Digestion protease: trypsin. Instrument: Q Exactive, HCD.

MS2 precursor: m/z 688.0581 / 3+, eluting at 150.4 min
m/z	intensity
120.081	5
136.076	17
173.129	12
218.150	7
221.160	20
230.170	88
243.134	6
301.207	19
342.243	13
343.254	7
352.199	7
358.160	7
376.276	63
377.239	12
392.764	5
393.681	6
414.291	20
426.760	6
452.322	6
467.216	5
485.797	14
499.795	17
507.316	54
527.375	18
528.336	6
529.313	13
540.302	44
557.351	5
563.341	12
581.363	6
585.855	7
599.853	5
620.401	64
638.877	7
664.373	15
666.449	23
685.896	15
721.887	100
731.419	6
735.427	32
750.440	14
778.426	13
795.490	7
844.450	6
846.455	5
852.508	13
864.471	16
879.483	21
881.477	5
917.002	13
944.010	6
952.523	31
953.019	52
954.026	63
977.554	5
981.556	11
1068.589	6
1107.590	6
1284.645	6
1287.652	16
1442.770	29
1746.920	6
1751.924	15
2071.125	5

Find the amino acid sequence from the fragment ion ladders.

Precursor record: m/z 688.0581 | charge 3+ | neutral mass 2061.152 Da.

In the y series, reading runs from the C-terminus and begins at water plus a proton (19.018):
y1 376.276: +357.258 = K(+229.16)
y2 507.316: +131.040 = M
y3 620.401: +113.085 = L/I
y4 735.427: +115.026 = D
y5 864.471: +129.044 = E
y6 977.554: +113.083 = L/I
How far from the last y ion to MH+? 1084.61 = a gap that this step does not resolve

The b series goes from the N-terminus, and its starting value is a proton (1.007):
b1 301.207: +300.200 = A with the terminal +229.16
b2 414.291: +113.084 = L/I
b3 527.375: +113.084 = L/I
b 1442.770: +915.395 = a gap that this step does not resolve
Gap from the last b ion to MH+ - H2O: 601.38 = a gap that this step does not resolve

b 527.375 plus y 977.554 differs from the neutral mass plus two protons by 558.24 = a gap that this step does not resolve

Reading, N- to C-terminus: (+229.16)-ALL[gap 558.24]LEDLMK(+229.16) (unresolved stretches are given as masses). L stands for leucine or isoleucine, which have the same mass.

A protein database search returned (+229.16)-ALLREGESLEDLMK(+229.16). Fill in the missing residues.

REGES weighs 558.240, for the gap of 558.24.
Total: 2061.155 Da calculated, 2061.152 Da from the precursor.

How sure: 0.99
Identified fragments: 230.17 (whole tag); 243.13 (int. LE); 301.21 (b(1)+); 342.24 (b(4)++); 358.16 (int. LED); 376.28 (y(1)+); 414.29 (b(2)+); 426.76 (b(6)-NH3++); 499.80 (b(7)++); 507.32 (y(2)+); 527.38 (b(3)+); 599.85 (b(9)++); 620.40 (y(3)+); 664.37 (b(10)++); 666.45 (b(4)-NH3+); 721.89 (b(11)++); 735.43 (y(4)+); 778.43 (b(12)++); 795.49 (b(5)-NH3+); 846.46 (y(5)-H2O+); 852.51 (b(6)-NH3+); 864.47 (y(5)+); 881.48 (y(13)++); 977.55 (y(6)+); 981.56 (b(7)-NH3+); 1068.59 (b(8)-NH3+); 1442.77 (b(11)+)